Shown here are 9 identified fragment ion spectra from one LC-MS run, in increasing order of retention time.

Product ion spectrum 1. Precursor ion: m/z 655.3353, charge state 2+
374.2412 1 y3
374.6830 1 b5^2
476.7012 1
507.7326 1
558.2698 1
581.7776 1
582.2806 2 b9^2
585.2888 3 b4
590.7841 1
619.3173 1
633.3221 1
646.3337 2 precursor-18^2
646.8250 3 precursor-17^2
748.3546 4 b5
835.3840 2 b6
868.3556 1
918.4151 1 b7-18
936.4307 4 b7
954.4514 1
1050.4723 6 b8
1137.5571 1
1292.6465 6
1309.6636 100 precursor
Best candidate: RQNWYSTNIK
Confidence in the match: confident, 99%
PTMs: none | Chemical formula: C58H88N18O17 | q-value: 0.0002

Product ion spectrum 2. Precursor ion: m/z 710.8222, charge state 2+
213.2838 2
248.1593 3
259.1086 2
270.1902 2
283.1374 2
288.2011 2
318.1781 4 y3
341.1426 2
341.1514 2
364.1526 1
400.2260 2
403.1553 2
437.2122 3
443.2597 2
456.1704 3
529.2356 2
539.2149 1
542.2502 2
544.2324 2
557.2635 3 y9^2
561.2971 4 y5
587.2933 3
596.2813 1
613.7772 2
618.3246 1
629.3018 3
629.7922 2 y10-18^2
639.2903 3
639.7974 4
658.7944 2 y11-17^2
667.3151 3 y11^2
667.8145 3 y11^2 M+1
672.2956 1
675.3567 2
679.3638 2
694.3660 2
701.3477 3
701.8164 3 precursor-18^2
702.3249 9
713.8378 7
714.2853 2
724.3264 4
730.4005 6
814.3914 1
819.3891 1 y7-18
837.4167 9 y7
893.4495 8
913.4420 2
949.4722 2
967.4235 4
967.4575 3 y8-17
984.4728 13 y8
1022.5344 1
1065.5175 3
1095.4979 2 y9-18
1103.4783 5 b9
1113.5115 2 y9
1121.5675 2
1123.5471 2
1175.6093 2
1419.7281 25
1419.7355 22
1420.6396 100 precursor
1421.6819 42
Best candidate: SGYEFFEKDGNK
Confidence in the match: probable, 90%
PTMs: none | Chemical formula: C64H89N15O22 | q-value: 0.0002

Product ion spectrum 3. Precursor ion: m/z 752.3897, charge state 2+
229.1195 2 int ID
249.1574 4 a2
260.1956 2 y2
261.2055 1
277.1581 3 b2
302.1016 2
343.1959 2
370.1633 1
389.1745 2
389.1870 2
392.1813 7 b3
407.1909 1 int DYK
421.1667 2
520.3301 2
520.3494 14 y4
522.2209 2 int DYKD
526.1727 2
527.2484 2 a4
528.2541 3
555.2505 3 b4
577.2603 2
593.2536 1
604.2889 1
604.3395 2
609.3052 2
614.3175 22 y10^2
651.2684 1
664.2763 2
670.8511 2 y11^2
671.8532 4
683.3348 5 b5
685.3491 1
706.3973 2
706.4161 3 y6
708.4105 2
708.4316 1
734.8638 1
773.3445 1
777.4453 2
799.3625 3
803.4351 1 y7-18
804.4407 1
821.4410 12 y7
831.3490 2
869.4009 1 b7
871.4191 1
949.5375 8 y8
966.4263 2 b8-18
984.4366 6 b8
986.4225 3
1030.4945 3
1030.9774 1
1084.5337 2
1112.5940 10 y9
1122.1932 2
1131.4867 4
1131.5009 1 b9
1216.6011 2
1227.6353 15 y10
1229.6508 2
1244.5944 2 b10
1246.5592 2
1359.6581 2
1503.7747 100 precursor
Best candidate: YIDYKDADFLLK
Confidence in the match: confident, 99%
PTMs: none | Chemical formula: C72H106N14O21 | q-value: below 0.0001

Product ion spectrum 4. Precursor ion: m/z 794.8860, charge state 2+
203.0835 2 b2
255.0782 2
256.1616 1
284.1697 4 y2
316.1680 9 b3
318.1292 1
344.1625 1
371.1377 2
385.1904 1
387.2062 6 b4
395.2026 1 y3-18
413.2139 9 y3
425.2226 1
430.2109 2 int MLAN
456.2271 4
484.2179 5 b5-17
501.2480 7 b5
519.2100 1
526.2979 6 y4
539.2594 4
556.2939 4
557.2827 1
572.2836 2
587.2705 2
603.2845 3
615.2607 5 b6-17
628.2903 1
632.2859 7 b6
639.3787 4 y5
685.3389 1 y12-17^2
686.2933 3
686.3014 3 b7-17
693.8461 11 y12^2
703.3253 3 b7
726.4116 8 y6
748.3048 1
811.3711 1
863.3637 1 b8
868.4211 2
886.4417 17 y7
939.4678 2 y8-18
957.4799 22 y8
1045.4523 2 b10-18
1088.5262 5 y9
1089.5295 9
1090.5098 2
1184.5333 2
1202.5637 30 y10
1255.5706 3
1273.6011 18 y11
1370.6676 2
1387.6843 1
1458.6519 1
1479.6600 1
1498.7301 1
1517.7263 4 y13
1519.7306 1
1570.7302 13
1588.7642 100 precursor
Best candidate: AMLANMAC[+57.0215]SLIEHK
Confidence in the match: confident, 99%
PTMs: carbamidomethylation on C8 | Chemical formula: C66H113N19O20S3 | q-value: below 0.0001

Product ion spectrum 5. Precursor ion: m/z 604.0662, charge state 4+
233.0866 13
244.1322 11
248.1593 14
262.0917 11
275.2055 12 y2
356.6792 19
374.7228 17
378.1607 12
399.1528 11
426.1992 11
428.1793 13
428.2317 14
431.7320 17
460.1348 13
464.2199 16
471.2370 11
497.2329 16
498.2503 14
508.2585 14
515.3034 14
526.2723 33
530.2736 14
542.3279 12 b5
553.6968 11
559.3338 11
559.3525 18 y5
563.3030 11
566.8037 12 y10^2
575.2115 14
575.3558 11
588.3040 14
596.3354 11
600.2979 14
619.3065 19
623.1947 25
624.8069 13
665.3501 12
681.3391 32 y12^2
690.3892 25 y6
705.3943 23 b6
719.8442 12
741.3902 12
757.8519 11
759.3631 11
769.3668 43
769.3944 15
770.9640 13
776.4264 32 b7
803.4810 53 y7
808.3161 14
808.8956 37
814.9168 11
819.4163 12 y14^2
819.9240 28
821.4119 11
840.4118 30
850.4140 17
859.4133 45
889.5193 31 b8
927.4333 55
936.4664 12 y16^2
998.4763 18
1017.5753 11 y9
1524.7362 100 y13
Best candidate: SNKVIYAIYNDDDVLMNAVKK
Confidence in the match: confident, 99%
PTMs: none | Chemical formula: C107H173N27O34S | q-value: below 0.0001

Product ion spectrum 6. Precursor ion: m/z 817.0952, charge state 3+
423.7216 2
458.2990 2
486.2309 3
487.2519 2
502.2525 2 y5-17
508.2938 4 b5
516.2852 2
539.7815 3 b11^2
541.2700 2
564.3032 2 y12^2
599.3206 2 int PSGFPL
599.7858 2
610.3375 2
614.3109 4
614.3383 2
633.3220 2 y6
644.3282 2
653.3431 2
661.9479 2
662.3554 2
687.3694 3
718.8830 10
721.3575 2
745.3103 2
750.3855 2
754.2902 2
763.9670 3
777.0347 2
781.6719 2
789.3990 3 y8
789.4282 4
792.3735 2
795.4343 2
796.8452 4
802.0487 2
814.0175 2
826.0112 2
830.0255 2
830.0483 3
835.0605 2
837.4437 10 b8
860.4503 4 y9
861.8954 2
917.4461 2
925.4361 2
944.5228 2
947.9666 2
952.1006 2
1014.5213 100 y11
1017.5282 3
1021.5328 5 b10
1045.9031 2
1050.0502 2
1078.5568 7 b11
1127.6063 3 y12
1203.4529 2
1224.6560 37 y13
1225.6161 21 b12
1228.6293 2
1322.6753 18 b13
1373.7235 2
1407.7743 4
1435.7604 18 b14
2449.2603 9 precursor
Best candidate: TIHGVITDPSGFPLPGAGVNVEGSK
Confidence in the match: probable, 90%
PTMs: none | Chemical formula: C109H173N29O35 | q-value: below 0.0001

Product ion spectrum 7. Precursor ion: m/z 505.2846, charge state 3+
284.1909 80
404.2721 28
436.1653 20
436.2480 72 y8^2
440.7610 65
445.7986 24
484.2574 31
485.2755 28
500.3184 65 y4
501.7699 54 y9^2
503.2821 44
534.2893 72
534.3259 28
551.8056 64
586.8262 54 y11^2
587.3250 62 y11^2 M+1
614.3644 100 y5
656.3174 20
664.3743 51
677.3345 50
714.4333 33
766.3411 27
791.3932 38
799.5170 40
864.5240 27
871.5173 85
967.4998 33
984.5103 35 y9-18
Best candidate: DLLAVMSAVNPQKK
Confidence in the match: probable, 90%
PTMs: none | Chemical formula: C66H116N18O20S | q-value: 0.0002

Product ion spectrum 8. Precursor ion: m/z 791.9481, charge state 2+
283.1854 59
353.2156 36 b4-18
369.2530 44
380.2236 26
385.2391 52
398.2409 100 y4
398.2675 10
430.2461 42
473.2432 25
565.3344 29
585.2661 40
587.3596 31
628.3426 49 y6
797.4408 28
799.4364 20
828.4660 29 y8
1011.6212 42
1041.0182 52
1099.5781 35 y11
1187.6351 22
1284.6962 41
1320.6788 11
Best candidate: IVSALDGVSLMVPPGK
Confidence in the match: probable, 90%
PTMs: none | Chemical formula: C71H123N17O21S | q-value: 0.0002

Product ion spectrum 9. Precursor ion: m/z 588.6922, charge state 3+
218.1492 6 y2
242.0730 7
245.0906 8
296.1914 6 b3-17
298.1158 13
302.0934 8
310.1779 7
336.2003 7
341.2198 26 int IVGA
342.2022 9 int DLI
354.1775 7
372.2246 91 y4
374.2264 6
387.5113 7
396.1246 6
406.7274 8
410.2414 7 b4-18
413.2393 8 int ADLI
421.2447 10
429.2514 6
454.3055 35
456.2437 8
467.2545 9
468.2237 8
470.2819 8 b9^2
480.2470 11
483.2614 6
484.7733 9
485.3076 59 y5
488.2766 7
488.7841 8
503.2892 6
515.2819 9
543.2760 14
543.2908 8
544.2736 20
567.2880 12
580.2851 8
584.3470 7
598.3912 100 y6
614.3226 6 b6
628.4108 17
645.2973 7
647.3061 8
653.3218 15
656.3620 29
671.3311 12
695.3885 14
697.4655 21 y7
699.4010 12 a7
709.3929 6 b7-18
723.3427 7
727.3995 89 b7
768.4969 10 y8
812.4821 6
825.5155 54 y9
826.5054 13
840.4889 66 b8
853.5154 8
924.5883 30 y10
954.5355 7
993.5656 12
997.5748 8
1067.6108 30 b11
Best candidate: AIKDADLIVGAVLIPGAK
Confidence in the match: confident, 99%
PTMs: none | Chemical formula: C81H142N20O23 | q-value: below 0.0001

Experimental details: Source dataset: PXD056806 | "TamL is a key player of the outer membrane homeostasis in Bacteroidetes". Origin (species): Flavobacterium johnsoniae. The sample: medium: CYE medium. Enzyme used for proteolysis: trypsin. The instrument was timsTOF Pro.